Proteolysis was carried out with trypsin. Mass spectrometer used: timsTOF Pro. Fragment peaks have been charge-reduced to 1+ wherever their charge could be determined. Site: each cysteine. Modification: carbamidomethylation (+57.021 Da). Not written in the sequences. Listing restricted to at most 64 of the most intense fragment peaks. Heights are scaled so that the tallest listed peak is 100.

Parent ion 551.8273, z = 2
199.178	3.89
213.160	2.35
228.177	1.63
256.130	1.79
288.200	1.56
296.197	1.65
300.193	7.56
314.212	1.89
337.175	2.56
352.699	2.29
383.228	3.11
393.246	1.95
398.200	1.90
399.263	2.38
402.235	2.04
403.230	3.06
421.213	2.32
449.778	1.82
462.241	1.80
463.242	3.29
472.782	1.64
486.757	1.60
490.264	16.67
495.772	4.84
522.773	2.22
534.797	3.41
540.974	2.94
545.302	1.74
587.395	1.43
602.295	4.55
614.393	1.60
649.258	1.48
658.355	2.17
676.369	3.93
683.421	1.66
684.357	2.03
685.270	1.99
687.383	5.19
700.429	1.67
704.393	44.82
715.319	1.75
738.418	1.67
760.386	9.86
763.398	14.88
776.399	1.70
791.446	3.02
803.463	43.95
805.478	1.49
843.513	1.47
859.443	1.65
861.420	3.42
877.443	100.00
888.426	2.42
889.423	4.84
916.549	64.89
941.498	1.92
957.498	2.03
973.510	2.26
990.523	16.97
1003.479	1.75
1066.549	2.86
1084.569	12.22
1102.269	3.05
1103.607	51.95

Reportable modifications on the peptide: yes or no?
Yes. The peptide carries the following: hydroxyisobutyrylation on K5.

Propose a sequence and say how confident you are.
SVIVK[hydroxyisobutyryl]SVER (prob. 90%)

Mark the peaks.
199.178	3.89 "unknown"
213.160	2.35 "unknown"
228.177	1.63 "unknown"
256.130	1.79 "unknown"
288.200	1.56 "unknown"
296.197	1.65 "unknown"
300.193	7.56 "b3"
314.212	1.89 "unknown"
337.175	2.56 "unknown"
352.699	2.29 "y5^2"
383.228	3.11 "unknown"
393.246	1.95 "unknown"
398.200	1.90 "unknown"
399.263	2.38 "b4"
402.235	2.04 "y6^2"
403.230	3.06 "y3"
421.213	2.32 "unknown"
449.778	1.82 "y7-H2O^2"
462.241	1.80 "unknown"
463.242	3.29 "unknown"
472.782	1.64 "unknown"
486.757	1.60 "unknown"
490.264	16.67 "y4"
495.772	4.84 "unknown"
522.773	2.22 "unknown"
534.797	3.41 "unknown"
540.974	2.94 "unknown"
545.302	1.74 "unknown"
587.395	1.43 "unknown"
602.295	4.55 "unknown"
614.393	1.60 "unknown"
649.258	1.48 "unknown"
658.355	2.17 "unknown"
676.369	3.93 "unknown"
683.421	1.66 "unknown"
684.357	2.03 "unknown"
685.270	1.99 "unknown"
687.383	5.19 "unknown"
700.429	1.67 "b6"
704.393	44.82 "y5"
715.319	1.75 "unknown"
738.418	1.67 "unknown"
760.386	9.86 "unknown"
763.398	14.88 "unknown"
776.399	1.70 "unknown"
791.446	3.02 "unknown"
803.463	43.95 "y6"
805.478	1.49 "unknown"
843.513	1.47 "unknown"
859.443	1.65 "unknown"
861.420	3.42 "unknown"
877.443	100.00 "unknown"
888.426	2.42 "unknown"
889.423	4.84 "unknown"
916.549	64.89 "y7"
941.498	1.92 "unknown"
957.498	2.03 "unknown"
973.510	2.26 "unknown"
990.523	16.97 "unknown"
1003.479	1.75 "unknown"
1066.549	2.86 "unknown"
1084.569	12.22 "unknown"
1102.269	3.05 "unknown"
1103.607	51.95 "unknown"

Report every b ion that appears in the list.
b3, b4 and b6.

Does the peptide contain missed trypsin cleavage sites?
Zero.

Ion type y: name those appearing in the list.
y3, y4, y5, y6 and y7.